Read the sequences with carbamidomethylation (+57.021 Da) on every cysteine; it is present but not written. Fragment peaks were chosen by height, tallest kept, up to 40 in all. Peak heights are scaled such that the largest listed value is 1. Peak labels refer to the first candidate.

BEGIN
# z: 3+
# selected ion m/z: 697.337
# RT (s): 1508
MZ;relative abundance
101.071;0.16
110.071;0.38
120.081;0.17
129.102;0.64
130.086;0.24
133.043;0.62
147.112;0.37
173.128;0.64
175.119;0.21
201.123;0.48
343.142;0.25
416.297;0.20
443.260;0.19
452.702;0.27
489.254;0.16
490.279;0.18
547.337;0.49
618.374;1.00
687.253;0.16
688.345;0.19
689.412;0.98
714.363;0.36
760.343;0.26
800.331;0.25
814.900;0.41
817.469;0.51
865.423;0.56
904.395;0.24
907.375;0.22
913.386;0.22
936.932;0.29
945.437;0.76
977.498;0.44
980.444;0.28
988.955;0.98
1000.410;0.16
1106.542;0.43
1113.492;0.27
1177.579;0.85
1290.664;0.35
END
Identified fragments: 618.374 [y5]; 689.412 [y6]; 988.955 [y17²⁺]; 1177.579 [y10]; 945.437 [y16²⁺]; 129.102 [y1-H2O]; 173.128 [a2]; 133.043 [imm(C(cam))]; 865.423 [y15²⁺]; 817.469 [y7]; 547.337 [y4]; 201.123 [b2]; 977.498 [y8]; 1106.542 [y9]; 814.900 [y14²⁺]; 110.071 [imm(H)]; 147.112 [y1]; 714.363 [y12²⁺]; 1290.664 [y11]; 936.932 [y16-NH3²⁺]; 980.444 [y17-NH3²⁺]; 1113.492 [b10]; 800.331 [b7]; 343.142 [b3-H2O]; 130.086 [y1-NH3]; 416.297 [y3]; 101.071 [imm(Q)]; 489.254 [y8²⁺]
Best candidate: LSCTSNHLAECQAAMLRK, confident
Calculated monoisotopic mass: 2088.9867 Da | Protein: FYVE and coiled-coil domain-containing protein 1 (FYCO1, Q9BQS8)

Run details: Biological source: Homo sapiens. Experimental condition: material: right atrium biopsy; clinical group: mitral valve regurgitation; fraction: 11. Proteolytic enzyme: trypsin. Fragment spectra were generated by HCD and measured on Q Exactive.